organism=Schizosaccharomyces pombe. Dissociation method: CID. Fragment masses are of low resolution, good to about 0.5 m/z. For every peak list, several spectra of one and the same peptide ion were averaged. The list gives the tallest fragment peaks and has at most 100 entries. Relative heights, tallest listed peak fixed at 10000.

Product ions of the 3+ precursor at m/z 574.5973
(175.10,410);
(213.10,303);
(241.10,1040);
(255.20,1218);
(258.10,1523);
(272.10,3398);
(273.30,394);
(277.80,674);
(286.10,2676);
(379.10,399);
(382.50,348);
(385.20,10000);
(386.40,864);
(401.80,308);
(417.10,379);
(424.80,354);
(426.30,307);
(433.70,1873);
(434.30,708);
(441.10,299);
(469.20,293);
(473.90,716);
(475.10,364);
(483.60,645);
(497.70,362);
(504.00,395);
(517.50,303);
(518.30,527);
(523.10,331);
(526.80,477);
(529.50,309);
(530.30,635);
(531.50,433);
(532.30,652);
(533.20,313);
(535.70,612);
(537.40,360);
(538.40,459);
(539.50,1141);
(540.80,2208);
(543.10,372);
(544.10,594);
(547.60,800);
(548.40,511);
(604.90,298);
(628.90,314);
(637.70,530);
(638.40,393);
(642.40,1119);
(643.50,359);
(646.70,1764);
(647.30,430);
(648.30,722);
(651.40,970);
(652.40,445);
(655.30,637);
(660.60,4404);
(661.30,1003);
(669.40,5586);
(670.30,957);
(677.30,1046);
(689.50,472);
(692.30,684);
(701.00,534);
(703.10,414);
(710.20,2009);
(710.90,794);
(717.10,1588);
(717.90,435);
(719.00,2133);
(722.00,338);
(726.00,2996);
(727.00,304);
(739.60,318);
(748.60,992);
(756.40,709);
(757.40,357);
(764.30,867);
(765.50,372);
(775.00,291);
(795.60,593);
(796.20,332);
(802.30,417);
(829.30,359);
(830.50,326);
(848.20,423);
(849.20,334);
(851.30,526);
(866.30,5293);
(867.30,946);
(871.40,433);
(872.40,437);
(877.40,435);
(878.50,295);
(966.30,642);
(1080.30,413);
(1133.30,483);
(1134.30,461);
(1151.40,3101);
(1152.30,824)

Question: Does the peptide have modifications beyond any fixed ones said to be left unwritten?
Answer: Yes, record oxidation on M4 and oxidation on M5.

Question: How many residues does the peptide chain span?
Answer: Residue count: 14.

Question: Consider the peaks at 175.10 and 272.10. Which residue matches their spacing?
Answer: The residue mass of proline (P) is 97.05, which matches the gap of 97.00.

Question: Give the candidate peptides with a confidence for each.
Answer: WVPM(+15.99)M(+15.99)SSDNAWLPR [firm]

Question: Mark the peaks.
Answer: y1 (175.10), y2 (272.10), y3 (385.20), y5 (642.40), y6 (756.40), y7 (871.40), y12²⁺ (719.00), b2 (286.10), b5 (677.30), b6 (764.30), b7 (851.30), b8 (966.30), b9 (1080.30), b9²⁺ (540.80), b10 (1151.40), b11²⁺ (669.40), b12²⁺ (726.00), y2-NH3 (255.20), y11-H2O²⁺ (661.30), a2 (258.10), y3+i (386.40), y5+i (643.50), y6+i (757.40), b10+i (1152.30)

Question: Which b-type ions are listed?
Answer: b2, b5, b6, b7, b8, b9, b10, b11 and b12.